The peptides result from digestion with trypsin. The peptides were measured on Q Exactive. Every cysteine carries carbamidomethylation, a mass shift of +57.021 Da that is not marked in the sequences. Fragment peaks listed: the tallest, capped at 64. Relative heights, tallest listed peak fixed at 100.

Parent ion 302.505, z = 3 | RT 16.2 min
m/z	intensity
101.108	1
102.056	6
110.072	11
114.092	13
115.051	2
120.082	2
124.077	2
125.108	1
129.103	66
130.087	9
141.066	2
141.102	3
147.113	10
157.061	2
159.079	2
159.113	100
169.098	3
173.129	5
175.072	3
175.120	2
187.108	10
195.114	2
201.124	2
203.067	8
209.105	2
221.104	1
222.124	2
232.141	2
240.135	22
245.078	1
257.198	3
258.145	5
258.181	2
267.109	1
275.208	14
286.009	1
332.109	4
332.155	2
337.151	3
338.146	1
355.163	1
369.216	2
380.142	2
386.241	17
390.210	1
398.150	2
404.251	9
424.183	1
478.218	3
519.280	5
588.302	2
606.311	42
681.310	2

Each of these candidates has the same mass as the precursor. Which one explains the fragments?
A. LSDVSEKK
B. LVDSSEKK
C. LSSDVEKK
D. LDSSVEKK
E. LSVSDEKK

Best fit: E
A count of matched b and y ions gives 4 for A, 3 for B, 4 for C, 3 for D and 6 for E.

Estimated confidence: 99%
Annotation: 147.113 = y1, 275.208 = y2, 404.251 = y3, 519.280 = y4, 606.311 = y5, 201.124 = b2, 129.103 = y1-H2O, 130.087 = y1-NH3, 257.198 = y2-H2O, 258.181 = y2-NH3, 386.241 = y3-H2O, 588.302 = y5-H2O, 369.216 = b4-H2O, 173.129 = a2, 332.109 = internal SDE, 101.108 = imm. K, 102.056 = imm. E